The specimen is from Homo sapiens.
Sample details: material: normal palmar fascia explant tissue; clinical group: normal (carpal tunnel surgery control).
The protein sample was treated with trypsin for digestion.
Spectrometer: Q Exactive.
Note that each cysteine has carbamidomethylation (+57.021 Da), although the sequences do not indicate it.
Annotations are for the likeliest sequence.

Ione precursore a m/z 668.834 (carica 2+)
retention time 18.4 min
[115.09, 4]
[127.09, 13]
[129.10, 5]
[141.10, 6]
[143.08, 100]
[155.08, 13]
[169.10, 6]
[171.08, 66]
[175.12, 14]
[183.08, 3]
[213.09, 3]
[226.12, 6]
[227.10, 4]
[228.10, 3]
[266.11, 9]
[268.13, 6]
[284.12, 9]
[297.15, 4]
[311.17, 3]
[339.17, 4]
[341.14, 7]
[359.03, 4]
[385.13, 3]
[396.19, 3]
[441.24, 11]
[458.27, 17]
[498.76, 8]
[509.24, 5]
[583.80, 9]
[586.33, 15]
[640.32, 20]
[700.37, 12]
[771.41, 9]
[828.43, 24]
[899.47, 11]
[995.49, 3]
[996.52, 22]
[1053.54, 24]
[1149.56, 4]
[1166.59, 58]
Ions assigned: internal GP-CO 127.09, internal PA-CO 141.10, a2 143.08, internal GP 155.08, internal PA 169.10, b2 171.08, y1 175.12, internal GPA 226.12, internal P[Oxidation]P[Oxidation] 227.10, b3-H2O 266.11, internal P[Oxidation]GP 268.13, b3 284.12, internal PAGA 297.15, internal P[Oxidation]GPA 339.17, b4 341.14, internal P[Oxidation]GPAG 396.19, y4-NH3 441.24, y4 458.27, y11++ 498.76, b6 509.24, y13++ 583.80, y6 586.33, y14++ 640.32, y7 700.37, y8 771.41, y9 828.43, y10 899.47, y11 996.52, y12 1053.54, y13-NH3 1149.56, y13 1166.59
Rank 1: GP[Oxidation]P[Oxidation]GPAGANGAP[Oxidation]GLR
Conf.: 75%